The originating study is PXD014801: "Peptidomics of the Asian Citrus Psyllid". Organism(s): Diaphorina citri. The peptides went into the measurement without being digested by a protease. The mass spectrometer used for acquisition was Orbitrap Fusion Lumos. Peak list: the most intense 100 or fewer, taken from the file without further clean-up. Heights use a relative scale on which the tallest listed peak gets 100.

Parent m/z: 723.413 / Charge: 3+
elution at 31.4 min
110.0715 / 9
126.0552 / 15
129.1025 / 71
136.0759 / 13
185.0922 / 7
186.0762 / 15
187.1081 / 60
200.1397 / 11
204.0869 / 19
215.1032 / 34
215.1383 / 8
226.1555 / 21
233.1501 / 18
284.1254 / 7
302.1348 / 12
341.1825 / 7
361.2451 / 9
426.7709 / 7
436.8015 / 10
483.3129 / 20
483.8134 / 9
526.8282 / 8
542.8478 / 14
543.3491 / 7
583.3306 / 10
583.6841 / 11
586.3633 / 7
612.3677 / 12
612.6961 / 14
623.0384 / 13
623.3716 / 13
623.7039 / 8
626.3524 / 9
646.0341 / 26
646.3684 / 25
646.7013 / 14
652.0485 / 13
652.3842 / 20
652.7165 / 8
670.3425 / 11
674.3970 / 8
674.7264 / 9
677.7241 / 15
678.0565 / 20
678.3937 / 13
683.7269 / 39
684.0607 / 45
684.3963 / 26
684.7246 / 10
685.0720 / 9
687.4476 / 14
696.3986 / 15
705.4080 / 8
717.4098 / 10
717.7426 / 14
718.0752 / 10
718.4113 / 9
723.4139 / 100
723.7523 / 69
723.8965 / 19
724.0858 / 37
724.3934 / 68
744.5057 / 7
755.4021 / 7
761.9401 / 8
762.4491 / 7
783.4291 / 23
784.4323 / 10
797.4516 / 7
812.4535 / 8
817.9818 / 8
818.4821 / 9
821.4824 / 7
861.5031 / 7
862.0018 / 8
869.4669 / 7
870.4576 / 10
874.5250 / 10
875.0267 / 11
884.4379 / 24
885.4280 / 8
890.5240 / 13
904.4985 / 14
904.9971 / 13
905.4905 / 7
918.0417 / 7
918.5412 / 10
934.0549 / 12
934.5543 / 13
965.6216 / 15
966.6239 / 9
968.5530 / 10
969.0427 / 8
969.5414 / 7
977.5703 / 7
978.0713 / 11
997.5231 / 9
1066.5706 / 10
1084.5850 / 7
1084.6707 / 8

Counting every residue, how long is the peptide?
The peptide has 20 residues.

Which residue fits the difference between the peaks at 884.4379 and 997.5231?
With a residue mass of 113.0841, leucine or isoleucine (L/I) matches the gap of 113.0852.

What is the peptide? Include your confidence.
- DVSPKVEELSPDKKALAKLT | confident, 99%

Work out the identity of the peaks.
187.1081 a2, 215.1032 b2, 215.1383 y2-H2O, 233.1501 y2, 284.1254 b3-H2O, 302.1348 b3, 341.1825 internal PDK, 361.2451 y3, 436.8015 y8++, 542.8478 y10++, 543.3491 y10++ M+1, 586.3633 y11++, 623.0384 y17+++, 623.3716 y17+++ M+1, 623.7039 y17+++ M+2, 626.3524 b6, 652.0485 y18+++, 652.3842 y18+++ M+1, 652.7165 y18+++ M+2, 685.0720 y19+++, 696.3986 internal PKVEEL, 717.4098 prec-H2O+++, 717.7426 prec-NH3+++, 718.0752 prec-NH3+++ M+1, 718.4113 prec-NH3+++ M+2, 723.4139 prec+++, 723.7523 prec+++ M+1, 724.0858 prec+++ M+2, 744.5057 y7, 755.4021 b7, 821.4824 y15++, 884.4379 b8, 904.4985 b17++, 904.9971 b17++ M+1, 934.0549 y17++, 934.5543 y17++ M+1, 968.5530 b18++, 969.0427 y18-NH3++, 969.5414 y18-NH3++ M+1, 977.5703 y18++, 978.0713 y18++ M+1, 997.5231 b9, 1084.6707 y10